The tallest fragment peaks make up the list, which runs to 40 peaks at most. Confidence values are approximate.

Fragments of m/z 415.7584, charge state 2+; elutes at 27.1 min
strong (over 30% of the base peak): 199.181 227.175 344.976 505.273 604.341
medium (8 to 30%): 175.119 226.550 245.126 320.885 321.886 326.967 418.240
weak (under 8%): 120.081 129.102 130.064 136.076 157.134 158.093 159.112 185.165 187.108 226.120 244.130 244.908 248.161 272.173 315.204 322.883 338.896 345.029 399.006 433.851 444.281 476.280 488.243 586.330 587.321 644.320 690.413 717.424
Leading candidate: LIVSGVSR
Certainty: 99%
Alternative assignments: none found
Mods: none
Theoretical neutral mass: 829.5022 Da
Mass error: +0.1 ppm
Share of listed intensity explained: 64%
Cleavages seen: 5 of 7
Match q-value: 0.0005
Residues the ladder does not order: G5-S7
Ions assigned: {"158.093": "y1-NH3", "159.112": "internal VS-CO", "175.119": "y1", "187.108": "internal VS", "199.181": "a2", "226.120": "internal VSG-H2O", "227.175": "b2", "244.130": "internal VSG", "245.126": "y2-NH3", "418.240": "y4", "488.243": "y5-NH3", "505.273": "y5", "586.330": "y6-H2O", "604.341": "y6", "717.424": "y7"}

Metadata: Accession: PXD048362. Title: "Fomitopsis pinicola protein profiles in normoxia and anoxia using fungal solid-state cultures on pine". organism=Fomitopsis pinicola. Peptides were generated by digestion with trypsin. MS/MS acquired on Orbitrap Exploris 480.